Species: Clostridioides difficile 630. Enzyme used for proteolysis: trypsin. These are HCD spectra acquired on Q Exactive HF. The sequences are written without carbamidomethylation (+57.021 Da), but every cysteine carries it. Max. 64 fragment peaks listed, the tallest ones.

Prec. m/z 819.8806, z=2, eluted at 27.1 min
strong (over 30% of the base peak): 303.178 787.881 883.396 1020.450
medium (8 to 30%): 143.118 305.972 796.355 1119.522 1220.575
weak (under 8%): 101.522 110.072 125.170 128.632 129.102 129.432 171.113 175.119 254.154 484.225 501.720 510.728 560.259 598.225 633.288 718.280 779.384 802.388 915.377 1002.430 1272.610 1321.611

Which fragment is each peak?
110.072 imm(H), 143.118 a2, 171.113 b2, 175.119 y1, 303.178 y2, 501.720 y8-H2O 2+, 510.728 y8 2+, 560.259 y9 2+, 633.288 y5, 787.881 p-CH4SO 2+, 796.355 y6, 883.396 y7, 1002.430 y8-H2O, 1020.450 y8, 1119.522 y9, 1220.575 y10, 1321.611 y11

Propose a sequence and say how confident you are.
#1 GLM[Oxidation]TTVHSYTNDQR [almost certain, 99%]